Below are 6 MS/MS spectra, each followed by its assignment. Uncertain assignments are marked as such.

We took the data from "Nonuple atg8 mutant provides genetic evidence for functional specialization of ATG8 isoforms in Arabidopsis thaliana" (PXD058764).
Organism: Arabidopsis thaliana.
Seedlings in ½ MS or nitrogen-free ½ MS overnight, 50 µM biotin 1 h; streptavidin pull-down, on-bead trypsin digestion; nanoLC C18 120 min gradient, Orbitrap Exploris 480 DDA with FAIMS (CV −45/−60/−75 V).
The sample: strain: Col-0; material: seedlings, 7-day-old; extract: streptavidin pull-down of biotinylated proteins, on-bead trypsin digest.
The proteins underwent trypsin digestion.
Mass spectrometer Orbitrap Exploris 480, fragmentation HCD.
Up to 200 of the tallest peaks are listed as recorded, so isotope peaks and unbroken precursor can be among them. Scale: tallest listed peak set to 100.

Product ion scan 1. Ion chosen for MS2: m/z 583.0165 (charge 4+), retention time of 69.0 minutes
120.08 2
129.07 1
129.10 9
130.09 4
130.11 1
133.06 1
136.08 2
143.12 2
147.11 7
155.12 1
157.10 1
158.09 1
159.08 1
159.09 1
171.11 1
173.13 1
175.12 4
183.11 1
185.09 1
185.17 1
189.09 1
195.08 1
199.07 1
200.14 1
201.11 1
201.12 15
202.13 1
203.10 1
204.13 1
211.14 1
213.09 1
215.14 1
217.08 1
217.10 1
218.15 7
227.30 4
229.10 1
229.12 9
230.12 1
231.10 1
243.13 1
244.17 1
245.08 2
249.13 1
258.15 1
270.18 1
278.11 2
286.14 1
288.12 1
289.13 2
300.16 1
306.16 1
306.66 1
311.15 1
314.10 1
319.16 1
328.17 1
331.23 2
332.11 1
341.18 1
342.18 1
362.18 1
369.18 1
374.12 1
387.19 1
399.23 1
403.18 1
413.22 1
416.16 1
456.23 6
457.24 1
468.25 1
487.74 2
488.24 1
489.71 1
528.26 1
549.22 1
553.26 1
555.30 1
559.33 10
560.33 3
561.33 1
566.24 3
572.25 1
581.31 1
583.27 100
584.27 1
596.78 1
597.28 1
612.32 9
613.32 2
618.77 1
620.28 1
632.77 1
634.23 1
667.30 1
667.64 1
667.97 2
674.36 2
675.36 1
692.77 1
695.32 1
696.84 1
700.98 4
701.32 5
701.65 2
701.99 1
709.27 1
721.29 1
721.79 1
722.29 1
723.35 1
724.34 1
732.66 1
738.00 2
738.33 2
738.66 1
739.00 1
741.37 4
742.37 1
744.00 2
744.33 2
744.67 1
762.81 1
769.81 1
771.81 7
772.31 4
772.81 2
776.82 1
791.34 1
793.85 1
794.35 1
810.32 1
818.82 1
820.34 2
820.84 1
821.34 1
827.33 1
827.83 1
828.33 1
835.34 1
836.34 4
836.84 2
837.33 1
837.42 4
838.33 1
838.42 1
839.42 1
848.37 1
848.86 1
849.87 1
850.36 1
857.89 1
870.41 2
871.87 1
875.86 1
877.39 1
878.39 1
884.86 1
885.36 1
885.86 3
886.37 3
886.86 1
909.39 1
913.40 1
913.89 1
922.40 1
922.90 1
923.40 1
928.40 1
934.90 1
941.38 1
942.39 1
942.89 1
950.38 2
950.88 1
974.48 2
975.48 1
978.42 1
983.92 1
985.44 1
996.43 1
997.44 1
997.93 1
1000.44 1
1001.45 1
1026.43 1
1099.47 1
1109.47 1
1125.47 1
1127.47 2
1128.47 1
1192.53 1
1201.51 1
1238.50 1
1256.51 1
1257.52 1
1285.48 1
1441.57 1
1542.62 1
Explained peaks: 147.11 y1 | 218.15 y2 | 331.23 y3 | 559.33 y5 | 674.36 y6 | 837.42 y7 | 974.48 y8 | 487.74 y8++ | 553.26 y9++ | 369.18 y9+++ | 596.78 y10++ | 696.84 y12++ | 793.85 y14++ | 857.89 y15++ | 572.25 y15+++ | 922.40 y16++ | 1000.44 y18++ | 667.30 y18+++ | 700.98 y19+++ | 744.00 y20+++ | 229.12 b2 | 387.19 b4 | 885.86 b16++ | 129.10 y1-H2O | 130.09 y1-NH3 | 200.14 y2-H2O | 913.40 y16-H2O++ | 468.25 b5-H2O | 597.28 b6-H2O | 201.12 a2 | 157.10 int GV | 159.08 int TG | 185.09 int DP-CO | 201.11 int PM-CO | 203.10 int ET-CO | 213.09 int DP | 229.10 int PM | 231.10 int ET | 258.15 int TGV | 286.14 int GVE | 288.12 int ETG | 342.18 int PMI | 413.22 int PMIA | 416.16 int HYD | 136.08 imm. Y | 130.11 y1-H2O 13C | 202.13 a2 13C | 230.12 b2 13C | 488.24 y8++ 13C | 560.33 y5 13C | 667.64 y18+++ 13C | 667.97 y18+++ 13C2 | 675.36 y6 13C | 701.32 y19+++ 13C | 701.65 y19+++ 13C2 | 701.99 y19+++ 13C3 | 744.33 y20+++ 13C | 744.67 y20+++ 13C2 | 794.35 y14++ 13C | 838.42 y7 13C | 886.37 b16++ 13C | 913.89 y16-H2O++ 13C | 922.90 y16++ 13C | 923.40 y16++ 13C2 | 975.48 y8 13C
Best match: VETGVEQGDTVSMHYDPMIAK, carrying a sodium ion in place of a proton (+21.982 Da) at an undetermined site [90%]

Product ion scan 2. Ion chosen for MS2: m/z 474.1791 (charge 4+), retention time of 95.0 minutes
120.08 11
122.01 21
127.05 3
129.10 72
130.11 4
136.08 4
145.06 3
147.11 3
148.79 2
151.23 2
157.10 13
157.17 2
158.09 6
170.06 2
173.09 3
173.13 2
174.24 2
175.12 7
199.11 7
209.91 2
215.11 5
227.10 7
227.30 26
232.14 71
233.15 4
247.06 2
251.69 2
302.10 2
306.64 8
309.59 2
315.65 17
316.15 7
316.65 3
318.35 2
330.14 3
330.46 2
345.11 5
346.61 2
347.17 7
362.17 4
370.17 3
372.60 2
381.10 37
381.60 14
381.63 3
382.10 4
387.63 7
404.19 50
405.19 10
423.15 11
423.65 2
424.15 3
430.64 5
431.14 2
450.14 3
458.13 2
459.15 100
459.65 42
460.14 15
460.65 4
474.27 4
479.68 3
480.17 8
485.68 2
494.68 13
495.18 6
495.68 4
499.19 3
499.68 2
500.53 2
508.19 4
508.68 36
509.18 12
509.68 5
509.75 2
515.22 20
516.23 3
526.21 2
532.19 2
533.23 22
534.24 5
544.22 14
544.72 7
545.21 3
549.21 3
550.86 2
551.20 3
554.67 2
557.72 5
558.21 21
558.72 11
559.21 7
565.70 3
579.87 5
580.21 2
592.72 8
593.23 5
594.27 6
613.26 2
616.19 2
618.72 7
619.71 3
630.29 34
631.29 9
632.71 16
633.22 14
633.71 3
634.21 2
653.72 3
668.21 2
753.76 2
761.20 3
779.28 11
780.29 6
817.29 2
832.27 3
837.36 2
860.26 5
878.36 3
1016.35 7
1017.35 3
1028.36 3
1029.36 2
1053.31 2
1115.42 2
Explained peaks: 175.12 y1 | 232.14 y2 | 347.17 y3 | 404.19 y4 | 533.23 y5 | 630.29 y6 | 315.65 y6++ | 779.28 y7 | 878.36 y8 | 565.70 y10++ | 157.10 b2 | 1016.35 b10 | 1115.42 b11 | 158.09 y1-NH3 | 215.11 y2-NH3 | 330.14 y3-NH3 | 515.22 y5-H2O | 613.26 y6-NH3 | 306.64 y6-H2O++ | 381.63 y7-NH3++ | 370.17 b5-H2O | 129.10 a2 | 127.05 int SG-H2O | 145.06 int SG | 199.11 int PE-CO | 227.10 int PE | 247.06 int C[+45.9877]P | 302.10 int EGD | 130.11 a2 13C | 233.15 y2 13C | 316.15 y6++ 13C | 316.65 y6++ 13C2 | 405.19 y4 13C | 516.23 y5-H2O 13C | 534.24 y5 13C | 631.29 y6 13C | 780.29 y7 13C | 1017.35 b10 13C
Best match: GVSGSC[+45.9877]NIDVVC[+45.9877]PEGDGR plus a calcium ion in place of two protons (+37.947 Da), site not determined [90%]

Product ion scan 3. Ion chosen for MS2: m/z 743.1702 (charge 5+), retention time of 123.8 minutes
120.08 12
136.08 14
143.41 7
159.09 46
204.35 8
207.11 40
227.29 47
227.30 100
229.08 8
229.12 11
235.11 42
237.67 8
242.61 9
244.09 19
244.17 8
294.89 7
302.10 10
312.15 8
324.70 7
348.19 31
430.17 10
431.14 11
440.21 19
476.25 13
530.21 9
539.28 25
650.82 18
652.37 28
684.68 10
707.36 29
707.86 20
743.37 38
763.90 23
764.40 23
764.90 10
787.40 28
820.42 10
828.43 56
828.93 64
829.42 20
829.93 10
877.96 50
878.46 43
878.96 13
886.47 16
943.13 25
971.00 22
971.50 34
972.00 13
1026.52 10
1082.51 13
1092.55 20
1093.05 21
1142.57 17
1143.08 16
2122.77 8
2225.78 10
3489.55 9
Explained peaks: 476.25 y5 | 650.82 y12++ | 707.36 y13++ | 763.90 y14++ | 828.43 y15++ | 877.96 y16++ | 971.00 y17++ | 1092.55 y19++ | 235.11 b2 | 348.19 b3 | 787.40 b7 | 886.47 b8 | 1026.52 y18-NH3++ | 207.11 a2 | 229.12 int IN[+0.9840] | 244.09 int DQ | 302.10 int N[+0.9840]GE | 430.17 int DQW | 431.14 int N[+0.9840]GEE | 440.21 int PVDQ | 539.28 int PVDQV | 652.37 int PVDQVI | 136.08 imm. Y | 159.09 imm. W | 707.86 y13++ 13C | 764.40 y14++ 13C | 764.90 y14++ 13C2 | 828.93 y15++ 13C | 829.42 y15++ 13C2 | 829.93 y15++ 13C3 | 878.46 y16++ 13C | 878.96 y16++ 13C2 | 971.50 y17++ 13C | 972.00 y17++ 13C2 | 1093.05 y19++ 13C
Best match: AYIPVDQVIN[+0.9840]GEEVDQWVEILDNDRNPIQGGSK [65%]; else AYIPVDQVINGEEVDQWVEILDNDRNPIQGGSK selected as M+1 [25%]
Deamidation and a 13C precursor both add about 1 Da.

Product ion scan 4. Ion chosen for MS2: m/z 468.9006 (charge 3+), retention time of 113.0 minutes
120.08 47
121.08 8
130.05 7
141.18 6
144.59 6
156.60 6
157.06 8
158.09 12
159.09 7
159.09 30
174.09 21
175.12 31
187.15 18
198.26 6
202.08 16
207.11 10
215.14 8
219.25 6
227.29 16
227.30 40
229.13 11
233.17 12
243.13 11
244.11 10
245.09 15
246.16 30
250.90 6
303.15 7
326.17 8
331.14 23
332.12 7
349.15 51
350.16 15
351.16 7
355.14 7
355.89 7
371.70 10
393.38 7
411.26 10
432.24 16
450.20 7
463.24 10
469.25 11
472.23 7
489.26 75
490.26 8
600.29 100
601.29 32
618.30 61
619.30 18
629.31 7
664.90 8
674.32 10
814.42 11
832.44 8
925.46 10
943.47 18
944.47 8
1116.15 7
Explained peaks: 175.12 y1 | 246.16 y2 | 432.24 y3 | 489.26 y4 | 618.30 y5 | 814.42 y7 | 943.47 y8 | 472.23 y8++ | 202.08 b2 | 349.15 b3 | 674.32 b6 | 158.09 y1-NH3 | 229.13 y2-NH3 | 600.29 y5-H2O | 925.46 y8-H2O | 331.14 b3-H2O | 332.12 b3-NH3 | 174.09 a2 | 215.14 int IE-CO | 243.13 int IE | 244.11 int GW | 326.17 int IET[-18.0106] | 120.08 imm. F | 159.09 imm. W | 121.08 imm. F 13C | 350.16 b3 13C | 351.16 b3 13C2 | 490.26 y4 13C | 601.29 y5-H2O 13C | 619.30 y5 13C | 944.47 y8 13C
Best match: NSFIET[-18.0106]LEGWAR [60%]; else NSFIE[-18.0106]TLEGWAR [25%]
Positional isomers that this scan does not fully resolve.

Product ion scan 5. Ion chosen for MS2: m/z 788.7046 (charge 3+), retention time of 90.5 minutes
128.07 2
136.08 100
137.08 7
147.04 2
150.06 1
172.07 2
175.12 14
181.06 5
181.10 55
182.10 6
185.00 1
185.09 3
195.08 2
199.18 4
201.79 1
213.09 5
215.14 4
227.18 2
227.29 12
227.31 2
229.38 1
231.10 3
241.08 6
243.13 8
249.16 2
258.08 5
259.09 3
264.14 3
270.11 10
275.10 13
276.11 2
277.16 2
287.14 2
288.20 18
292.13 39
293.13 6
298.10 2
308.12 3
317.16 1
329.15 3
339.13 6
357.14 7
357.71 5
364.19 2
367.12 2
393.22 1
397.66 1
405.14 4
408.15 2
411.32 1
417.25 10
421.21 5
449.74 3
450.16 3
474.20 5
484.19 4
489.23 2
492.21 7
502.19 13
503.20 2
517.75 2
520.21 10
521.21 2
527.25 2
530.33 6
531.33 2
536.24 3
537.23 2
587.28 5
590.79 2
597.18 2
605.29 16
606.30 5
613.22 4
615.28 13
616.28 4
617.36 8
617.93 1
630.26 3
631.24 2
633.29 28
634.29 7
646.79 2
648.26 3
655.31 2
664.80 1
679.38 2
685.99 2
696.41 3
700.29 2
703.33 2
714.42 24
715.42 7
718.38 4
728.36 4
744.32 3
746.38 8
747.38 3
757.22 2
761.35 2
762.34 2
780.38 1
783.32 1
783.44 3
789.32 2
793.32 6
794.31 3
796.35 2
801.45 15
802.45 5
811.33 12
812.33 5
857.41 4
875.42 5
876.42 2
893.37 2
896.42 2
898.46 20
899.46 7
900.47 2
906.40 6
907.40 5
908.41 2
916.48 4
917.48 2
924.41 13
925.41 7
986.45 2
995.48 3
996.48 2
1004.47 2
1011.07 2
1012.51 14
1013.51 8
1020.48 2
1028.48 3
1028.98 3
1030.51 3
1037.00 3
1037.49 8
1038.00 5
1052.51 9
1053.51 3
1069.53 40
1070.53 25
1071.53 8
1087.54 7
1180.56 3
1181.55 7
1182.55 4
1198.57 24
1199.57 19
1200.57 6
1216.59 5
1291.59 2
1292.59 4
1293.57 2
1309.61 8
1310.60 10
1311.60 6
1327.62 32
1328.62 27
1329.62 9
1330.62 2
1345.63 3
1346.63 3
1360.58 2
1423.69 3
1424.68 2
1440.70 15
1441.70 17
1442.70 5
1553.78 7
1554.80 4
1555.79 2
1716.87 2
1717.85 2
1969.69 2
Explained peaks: -
Best match: no reliable match

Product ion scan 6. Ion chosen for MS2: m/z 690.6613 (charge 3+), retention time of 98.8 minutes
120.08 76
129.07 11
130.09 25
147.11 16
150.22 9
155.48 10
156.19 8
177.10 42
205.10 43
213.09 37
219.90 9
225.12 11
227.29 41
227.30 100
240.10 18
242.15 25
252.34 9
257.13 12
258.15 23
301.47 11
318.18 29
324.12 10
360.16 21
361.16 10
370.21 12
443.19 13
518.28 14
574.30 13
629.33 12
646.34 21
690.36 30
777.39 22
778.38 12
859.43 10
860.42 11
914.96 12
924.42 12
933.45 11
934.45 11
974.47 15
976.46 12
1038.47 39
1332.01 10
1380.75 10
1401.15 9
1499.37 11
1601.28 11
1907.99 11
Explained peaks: 147.11 y1 | 518.28 y4 | 646.34 y5 | 777.39 y6 | 924.42 y7 | 1038.47 y8 | 205.10 b2 | 318.18 b3 | 574.30 b5 | 933.45 b8 | 130.09 y1-NH3 | 258.15 y2-H2O | 860.42 y7-CH4SO | 974.47 y8-CH4SO | 177.10 a2 | 213.09 int PD | 242.15 int LQ | 257.13 int QQ | 360.16 int PDF | 370.21 int LQQ | 120.08 imm. F | 361.16 int PDF 13C
Best match: GFLQQPDFVNM[+15.9949]MQEIQ[+0.9840]K [90%]
Theoretical neutral mass: 2068.9598 Da; Error: +1.1 ppm; Intensity explained: 56%